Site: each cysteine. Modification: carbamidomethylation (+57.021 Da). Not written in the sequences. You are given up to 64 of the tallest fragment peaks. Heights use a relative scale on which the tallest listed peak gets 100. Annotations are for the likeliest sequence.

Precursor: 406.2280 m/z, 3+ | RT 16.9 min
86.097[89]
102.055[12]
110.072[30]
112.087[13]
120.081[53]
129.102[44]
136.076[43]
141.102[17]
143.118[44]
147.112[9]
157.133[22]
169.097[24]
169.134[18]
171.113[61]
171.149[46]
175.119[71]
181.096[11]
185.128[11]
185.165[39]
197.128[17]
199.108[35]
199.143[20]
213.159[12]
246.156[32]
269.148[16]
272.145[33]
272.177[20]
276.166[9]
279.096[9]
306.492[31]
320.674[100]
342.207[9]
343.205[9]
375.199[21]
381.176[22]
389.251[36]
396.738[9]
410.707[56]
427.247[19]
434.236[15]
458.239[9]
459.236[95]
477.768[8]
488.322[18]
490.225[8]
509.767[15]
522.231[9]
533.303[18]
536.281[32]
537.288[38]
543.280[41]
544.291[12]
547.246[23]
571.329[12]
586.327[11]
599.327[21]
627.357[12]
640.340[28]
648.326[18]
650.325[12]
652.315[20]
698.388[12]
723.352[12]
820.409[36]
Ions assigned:
- y1 +R, 175.119
- y4 +AEM(ox), 522.231
- y5 +K, 650.325
- y6++ +V, 375.199
- y9++ +TPA, 509.767
- b2 +VV, 199.143
- y5-CH4SO, 586.327
- y9-CH4SO++, 477.768
- a2, 171.149
- imm(E), 102.055
- imm(R-NH3), 112.087
Best candidate: VVTPAVKAEM(ox)R
Confidence: 0.90
Modifications: oxidation on M10
Chemical formula: C52H93N15O16S
Mass error: -1.9 ppm
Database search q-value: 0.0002
Protein match: Ketol-acid reductoisomerase (NADP(+)) (ilvC, Q0RDI8)
Location: 266-276
Species: Frankia alni
Neutral mass: 1215.662 Da
Stretches of unproven order: T3-A5, A8-M10

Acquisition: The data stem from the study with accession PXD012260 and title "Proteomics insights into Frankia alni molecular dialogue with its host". Organism of origin: Frankia alni ACN14a. The sample: strain: ACN14a. Proteolysis: trypsin. The instrument in this experiment was Q Exactive.